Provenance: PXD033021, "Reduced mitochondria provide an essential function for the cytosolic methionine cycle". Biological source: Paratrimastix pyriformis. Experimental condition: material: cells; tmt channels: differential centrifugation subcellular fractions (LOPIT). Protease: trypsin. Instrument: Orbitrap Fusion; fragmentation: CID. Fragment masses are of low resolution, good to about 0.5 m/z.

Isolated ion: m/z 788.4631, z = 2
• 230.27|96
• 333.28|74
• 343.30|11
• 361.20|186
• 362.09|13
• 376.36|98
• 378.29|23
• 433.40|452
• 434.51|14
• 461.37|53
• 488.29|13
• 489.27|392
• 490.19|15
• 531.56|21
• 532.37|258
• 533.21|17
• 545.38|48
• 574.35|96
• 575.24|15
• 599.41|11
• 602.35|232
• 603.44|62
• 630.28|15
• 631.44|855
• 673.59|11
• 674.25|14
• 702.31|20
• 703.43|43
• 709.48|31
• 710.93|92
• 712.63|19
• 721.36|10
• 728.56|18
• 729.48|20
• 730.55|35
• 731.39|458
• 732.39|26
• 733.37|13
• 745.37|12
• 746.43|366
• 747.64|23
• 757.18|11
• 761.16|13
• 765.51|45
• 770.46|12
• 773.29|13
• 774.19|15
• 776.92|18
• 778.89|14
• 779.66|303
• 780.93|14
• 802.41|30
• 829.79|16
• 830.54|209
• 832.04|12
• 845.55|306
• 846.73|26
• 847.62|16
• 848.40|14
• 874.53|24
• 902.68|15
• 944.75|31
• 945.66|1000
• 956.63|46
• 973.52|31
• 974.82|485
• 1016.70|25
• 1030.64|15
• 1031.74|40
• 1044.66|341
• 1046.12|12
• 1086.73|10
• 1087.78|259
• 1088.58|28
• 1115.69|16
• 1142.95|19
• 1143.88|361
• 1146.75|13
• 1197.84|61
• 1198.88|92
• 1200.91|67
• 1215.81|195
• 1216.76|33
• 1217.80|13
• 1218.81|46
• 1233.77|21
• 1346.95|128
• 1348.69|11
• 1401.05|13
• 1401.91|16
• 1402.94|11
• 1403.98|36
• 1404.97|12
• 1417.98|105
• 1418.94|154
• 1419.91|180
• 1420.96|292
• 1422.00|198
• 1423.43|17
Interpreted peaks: 333.28 = a1+, 361.20 = b1+, 362.09 = b1+ iso1, 376.36 = y1+, 433.40 = y2+, 434.51 = y2+ iso1, 461.37 = a2+, 489.27 = b2+, 490.19 = b2+ iso1, 532.37 = y3+, 533.21 = y3+ iso1, 574.35 = a3+, 602.35 = b3+, 603.44 = b3+ iso1, 631.44 = y4+, 703.43 = a4+, 729.48 = y5-NH3+, 731.39 = b4+, 732.39 = b4+ iso1, 746.43 = y5+, 779.66 = prec-H2O++, 830.54 = b5+, 845.55 = y6+, 846.73 = y6+ iso1, 945.66 = b6+, 956.63 = y7-H2O+, 974.82 = y7+, 1016.70 = a7+, 1044.66 = b7+, 1087.78 = y8+, 1088.58 = y8+ iso1, 1143.88 = b8+, 1197.84 = y9-H2O+, 1198.88 = y9-NH3+, 1200.91 = b9+, 1215.81 = y9+, 1216.76 = y9+ iso1
Candidate: (+229.16)-MQIEVDVVGK(+229.16)
Confidence: 99%
PTMs: a TMT 6/10/11-plex tag on the N-terminus and a TMT 6/10/11-plex tag on K10; Elemental formula: C64[13C]8H124N14[15N]2O20S; Theoretical neutral mass: 1574.9108 Da; Mass error: +0.6 ppm; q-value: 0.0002; Stretches of unproven order: none